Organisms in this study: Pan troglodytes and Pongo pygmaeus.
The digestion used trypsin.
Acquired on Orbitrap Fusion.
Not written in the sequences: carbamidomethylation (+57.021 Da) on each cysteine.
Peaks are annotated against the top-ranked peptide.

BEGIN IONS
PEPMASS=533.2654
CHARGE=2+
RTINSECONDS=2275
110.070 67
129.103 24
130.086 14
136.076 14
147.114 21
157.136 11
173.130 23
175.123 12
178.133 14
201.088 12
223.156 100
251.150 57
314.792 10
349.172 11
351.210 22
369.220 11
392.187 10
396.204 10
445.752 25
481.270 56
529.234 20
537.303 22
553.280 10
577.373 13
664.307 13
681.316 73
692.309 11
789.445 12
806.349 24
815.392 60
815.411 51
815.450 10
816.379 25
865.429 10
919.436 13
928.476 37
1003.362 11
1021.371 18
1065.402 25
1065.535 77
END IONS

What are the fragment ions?
147.114: y_1 +K
537.303: y_4 +YNL
815.392: y_6 +YD
928.476: y_7 +I
251.150: b_2 +HI
529.234: b_4 +YD
692.309: b_5 +Y
806.349: b_6 +N
919.436: b_7 +L
129.103: y_1-18
130.086: y_1-17
396.204: b_3-18
223.156: a_2
664.307: a_5
1065.535: p
110.070: immonium H
136.076: immonium Y

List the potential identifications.
1. HIYDYNLK, 99%

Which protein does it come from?
Actin related protein M1 (ACTRT3, H2QNP8, Pan troglodytes), residues 87 to 94.

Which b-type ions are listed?
b2, b4, b5, b6 and b7.